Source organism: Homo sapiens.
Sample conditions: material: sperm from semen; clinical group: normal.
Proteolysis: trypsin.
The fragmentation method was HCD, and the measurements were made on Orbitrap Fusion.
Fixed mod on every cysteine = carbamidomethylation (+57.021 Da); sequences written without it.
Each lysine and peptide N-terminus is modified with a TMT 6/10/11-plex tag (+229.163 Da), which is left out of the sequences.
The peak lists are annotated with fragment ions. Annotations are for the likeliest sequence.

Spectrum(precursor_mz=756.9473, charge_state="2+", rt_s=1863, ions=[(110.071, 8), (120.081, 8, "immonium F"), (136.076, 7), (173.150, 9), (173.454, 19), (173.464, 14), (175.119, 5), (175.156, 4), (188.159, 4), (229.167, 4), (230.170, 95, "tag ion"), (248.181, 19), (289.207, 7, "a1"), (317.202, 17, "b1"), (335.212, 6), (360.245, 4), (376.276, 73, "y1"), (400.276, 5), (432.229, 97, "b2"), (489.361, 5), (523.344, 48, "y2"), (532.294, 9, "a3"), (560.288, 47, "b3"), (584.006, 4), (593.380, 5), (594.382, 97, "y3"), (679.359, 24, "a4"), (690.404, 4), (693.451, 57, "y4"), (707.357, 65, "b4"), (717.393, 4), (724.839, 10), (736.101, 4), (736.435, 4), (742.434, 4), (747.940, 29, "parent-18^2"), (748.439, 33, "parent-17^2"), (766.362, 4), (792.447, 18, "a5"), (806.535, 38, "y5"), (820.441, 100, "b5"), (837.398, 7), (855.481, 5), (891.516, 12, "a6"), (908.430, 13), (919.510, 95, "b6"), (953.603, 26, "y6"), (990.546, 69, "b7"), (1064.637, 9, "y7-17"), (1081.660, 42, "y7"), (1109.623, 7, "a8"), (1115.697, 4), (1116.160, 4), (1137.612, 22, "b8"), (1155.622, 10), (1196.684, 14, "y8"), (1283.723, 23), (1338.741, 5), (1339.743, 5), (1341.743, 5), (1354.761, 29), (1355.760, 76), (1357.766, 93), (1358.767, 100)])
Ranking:
1) SDQFLVAFK [0.99]
Modified residues: only the fixed ones; Precursor mass error: +3.1 ppm; Share of listed intensity explained: 68%; Cleavages seen: 8 of 8; Protein's organism: Homo sapiens; Observed mass: 1511.880 Da; Residues whose order the peaks leave open: none